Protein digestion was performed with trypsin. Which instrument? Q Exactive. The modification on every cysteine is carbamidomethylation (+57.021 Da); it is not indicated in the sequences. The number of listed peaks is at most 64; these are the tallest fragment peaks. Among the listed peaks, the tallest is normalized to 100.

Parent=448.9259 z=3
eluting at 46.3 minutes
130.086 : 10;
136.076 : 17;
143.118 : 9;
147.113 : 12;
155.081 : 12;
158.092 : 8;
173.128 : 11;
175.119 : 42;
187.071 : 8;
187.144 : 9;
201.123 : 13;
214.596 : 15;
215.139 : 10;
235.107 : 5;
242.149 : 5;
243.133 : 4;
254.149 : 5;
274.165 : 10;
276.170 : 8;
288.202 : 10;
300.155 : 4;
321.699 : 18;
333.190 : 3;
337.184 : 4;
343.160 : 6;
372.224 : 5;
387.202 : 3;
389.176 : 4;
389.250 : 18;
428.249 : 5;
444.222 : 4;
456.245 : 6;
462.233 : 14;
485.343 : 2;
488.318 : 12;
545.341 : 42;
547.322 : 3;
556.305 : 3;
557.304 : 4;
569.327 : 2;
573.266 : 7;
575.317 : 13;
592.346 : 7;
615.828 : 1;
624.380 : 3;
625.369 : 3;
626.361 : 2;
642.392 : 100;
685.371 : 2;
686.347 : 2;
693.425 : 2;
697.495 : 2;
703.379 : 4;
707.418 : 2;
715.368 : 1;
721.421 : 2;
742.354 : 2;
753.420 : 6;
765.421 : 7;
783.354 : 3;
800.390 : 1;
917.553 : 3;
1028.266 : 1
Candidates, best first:
1. FKGELQPGVTLR | 99%
Elemental formula: C61H101N17O17
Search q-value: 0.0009
Residues whose order the peaks leave open: F1-K2
Matched peaks:
130.086 : 10 = unknown;
136.076 : 17 = unknown;
143.118 : 9 = unknown;
147.113 : 12 = unknown;
155.081 : 12 = internal PG;
158.092 : 8 = y(1)-NH3+;
173.128 : 11 = internal VT-CO;
175.119 : 42 = y(1)+;
187.071 : 8 = internal GE;
187.144 : 9 = internal TL-CO;
201.123 : 13 = internal VT;
214.596 : 15 = unknown;
215.139 : 10 = internal TL;
235.107 : 5 = unknown;
242.149 : 5 = internal LQ;
243.133 : 4 = internal EL;
254.149 : 5 = internal PGV;
274.165 : 10 = unknown;
276.170 : 8 = b(2)+;
288.202 : 10 = y(2)+;
300.155 : 4 = internal GEL;
321.699 : 18 = y(6)++;
333.190 : 3 = b(3)+;
337.184 : 4 = unknown;
343.160 : 6 = unknown;
372.224 : 5 = y(3)-NH3+;
387.202 : 3 = unknown;
389.176 : 4 = unknown;
389.250 : 18 = y(3)+;
428.249 : 5 = internal KGEL;
444.222 : 4 = b(4)-H2O+;
456.245 : 6 = unknown;
462.233 : 14 = b(4)+;
485.343 : 2 = unknown;
488.318 : 12 = y(4)+;
545.341 : 42 = y(5)+;
547.322 : 3 = a(5)+;
556.305 : 3 = unknown;
557.304 : 4 = b(5)-H2O+;
569.327 : 2 = unknown;
573.266 : 7 = unknown;
575.317 : 13 = b(5)+;
592.346 : 7 = unknown;
615.828 : 1 = unknown;
624.380 : 3 = y(6)-H2O+;
625.369 : 3 = y(6)-NH3+;
626.361 : 2 = unknown;
642.392 : 100 = y(6)+;
685.371 : 2 = b(6)-H2O+;
686.347 : 2 = b(6)-NH3+;
693.425 : 2 = unknown;
697.495 : 2 = unknown;
703.379 : 4 = b(6)+;
707.418 : 2 = unknown;
715.368 : 1 = unknown;
721.421 : 2 = unknown;
742.354 : 2 = unknown;
753.420 : 6 = y(7)-NH3+;
765.421 : 7 = unknown;
783.354 : 3 = unknown;
800.390 : 1 = unknown;
917.553 : 3 = unknown;
1028.266 : 1 = unknown